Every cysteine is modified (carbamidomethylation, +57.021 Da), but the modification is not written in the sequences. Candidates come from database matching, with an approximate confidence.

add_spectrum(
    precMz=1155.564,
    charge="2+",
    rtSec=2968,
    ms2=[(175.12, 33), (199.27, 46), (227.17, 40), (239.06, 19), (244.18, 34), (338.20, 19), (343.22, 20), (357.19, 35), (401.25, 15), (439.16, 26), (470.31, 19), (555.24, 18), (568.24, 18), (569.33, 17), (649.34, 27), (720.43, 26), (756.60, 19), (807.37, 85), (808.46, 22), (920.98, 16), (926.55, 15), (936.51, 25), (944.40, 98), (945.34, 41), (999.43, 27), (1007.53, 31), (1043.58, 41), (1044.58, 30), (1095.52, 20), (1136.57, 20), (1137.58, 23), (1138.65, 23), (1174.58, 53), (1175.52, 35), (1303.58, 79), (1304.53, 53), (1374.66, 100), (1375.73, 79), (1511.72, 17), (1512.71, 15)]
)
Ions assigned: y1 +R 175.12, y5 649.34, y6 +A 720.43, y7 +S 807.37, y8 +H 944.40, y9 +V 1043.58, y10 +M 1174.58, y11 +E 1303.58, y12 +A 1374.66, y13 +H 1511.72, y13 2+ 756.60, y16 2+ +VET 920.98, b2 +IL 227.17, b5 +AGD 470.31, b6 +V 569.33, b9 +ETH 936.51, b10 +A 1007.53, b11 +E 1136.57, y3-NH3 357.19, y8-H2O 926.55, b4-NH3 338.20, a2 199.27, y7 isotope 808.46, y8 isotope 945.34, y9 isotope 1044.58, y10 isotope 1175.52, y11 isotope 1304.53, y12 isotope 1375.73, y13 isotope 1512.71
Ranking:
- ILAGDVETHAEMVHSAFQAQR: secure
Modified residues: none
Chemical formula: C99H156N30O32S
Theoretical neutral mass: 2309.1223 Da
Explained intensity: 82%
Bonds covered: 13 of 20
Protein: Adenylyl cyclase-associated protein 2 (CAP2, P40123)
Residues: 66-86
Precursor neutral mass: 2309.113 Da
Residues whose order the peaks leave open: A3-D5, E7-T8, F17-Q20

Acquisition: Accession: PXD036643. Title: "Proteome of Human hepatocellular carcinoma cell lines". Origin (species): Homo sapiens. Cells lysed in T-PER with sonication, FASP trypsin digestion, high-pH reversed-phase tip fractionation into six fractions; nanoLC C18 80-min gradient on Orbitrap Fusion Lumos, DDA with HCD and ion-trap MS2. Recorded for this sample: run type: fraction series; strain: HCCLM3; material: cultured cells; health: hepatocellular carcinoma; medium: DMEM with 10% fetal bovine serum; extract: whole-cell lysate tryptic peptides, high-pH reversed-phase fractionated; fraction: 6. Digestion was done with trypsin. Peptide fragmentation: HCD. Fragment m/z values are accurate only to about 0.5.